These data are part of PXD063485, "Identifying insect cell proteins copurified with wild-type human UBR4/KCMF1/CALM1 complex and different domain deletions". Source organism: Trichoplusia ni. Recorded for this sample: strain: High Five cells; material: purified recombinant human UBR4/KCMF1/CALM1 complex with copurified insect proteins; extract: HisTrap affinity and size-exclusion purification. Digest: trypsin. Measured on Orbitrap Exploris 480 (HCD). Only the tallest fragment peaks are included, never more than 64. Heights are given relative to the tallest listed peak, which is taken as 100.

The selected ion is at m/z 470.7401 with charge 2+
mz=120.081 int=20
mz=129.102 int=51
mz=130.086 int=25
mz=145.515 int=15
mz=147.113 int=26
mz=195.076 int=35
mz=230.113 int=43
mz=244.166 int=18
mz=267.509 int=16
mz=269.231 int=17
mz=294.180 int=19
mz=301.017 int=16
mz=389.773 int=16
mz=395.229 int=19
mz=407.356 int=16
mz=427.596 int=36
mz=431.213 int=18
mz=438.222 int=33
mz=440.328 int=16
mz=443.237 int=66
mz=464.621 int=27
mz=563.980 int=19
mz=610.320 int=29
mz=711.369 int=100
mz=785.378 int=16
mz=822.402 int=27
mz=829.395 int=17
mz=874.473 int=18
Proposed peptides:
- TQTTNTFK (0.99)
Theoretical neutral mass: 939.4662 Da
Intensity explained: 47%
Bond coverage: 5 of 7
Measured neutral mass: 939.466 Da
Order taken from the database: T1-Q2, T4-N5
What each peak is: {"120.081": "imm(F)", "129.102": "y1-H2O+", "130.086": "y1-NH3+", "147.113": "y1+", "230.113": "b2+", "294.180": "y2+", "395.229": "y3+", "610.320": "y5+", "711.369": "y6+", "822.402": "y7-NH3+"}